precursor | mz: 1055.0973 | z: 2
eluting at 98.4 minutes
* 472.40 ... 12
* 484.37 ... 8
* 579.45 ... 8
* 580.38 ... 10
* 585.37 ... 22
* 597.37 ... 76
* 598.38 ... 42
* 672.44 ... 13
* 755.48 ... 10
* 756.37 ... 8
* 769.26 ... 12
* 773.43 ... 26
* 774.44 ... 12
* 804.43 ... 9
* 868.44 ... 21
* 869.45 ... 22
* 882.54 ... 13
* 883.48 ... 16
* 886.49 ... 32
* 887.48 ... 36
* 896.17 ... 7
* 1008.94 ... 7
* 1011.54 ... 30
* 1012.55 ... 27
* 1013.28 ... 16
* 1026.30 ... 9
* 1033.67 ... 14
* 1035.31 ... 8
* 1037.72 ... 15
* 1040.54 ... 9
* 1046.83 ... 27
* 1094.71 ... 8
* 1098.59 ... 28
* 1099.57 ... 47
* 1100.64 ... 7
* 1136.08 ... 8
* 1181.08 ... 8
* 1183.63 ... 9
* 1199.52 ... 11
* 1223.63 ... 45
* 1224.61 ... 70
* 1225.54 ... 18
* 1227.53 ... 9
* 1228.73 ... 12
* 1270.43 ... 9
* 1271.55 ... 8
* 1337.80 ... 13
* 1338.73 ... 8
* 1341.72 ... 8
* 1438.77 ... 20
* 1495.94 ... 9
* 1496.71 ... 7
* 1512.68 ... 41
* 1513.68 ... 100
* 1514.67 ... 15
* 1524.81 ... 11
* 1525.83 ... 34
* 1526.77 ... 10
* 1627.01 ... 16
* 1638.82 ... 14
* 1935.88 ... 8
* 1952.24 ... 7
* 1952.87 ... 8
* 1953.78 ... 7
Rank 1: (tmt)-NQLSTLPDELGDLPLVR [high]
Precursor error: +5.7 ppm
Explained intensity: 38%
Interpreted peaks: y5+ = 597.37, y11+ = 1223.63, b12+ = 1512.68, b6+ = 886.49, y9+ = 1011.54, b8+ = 1098.59, b5+ = 773.43, b6-NH3+ = 869.45, b3+ = 585.37, b6-H2O+ = 868.44, y16++ = 883.48, y8+ = 882.54, b4+ = 672.44, b2+ = 472.40, b5+ isotope = 774.44, y14+ = 1524.81, y5-NH3+ = 580.38, b5-H2O+ = 755.48, b9+ = 1227.53, y4+ = 484.37, y5-H2O+ = 579.45

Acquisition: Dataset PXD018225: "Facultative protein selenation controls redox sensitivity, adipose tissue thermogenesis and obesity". Sample origin: Mus musculus. Proteins were subjected to digestion with trypsin. Fragment spectra were generated by CID and measured on LTQ Orbitrap Velos. Fragment tolerance: 0.5 m/z.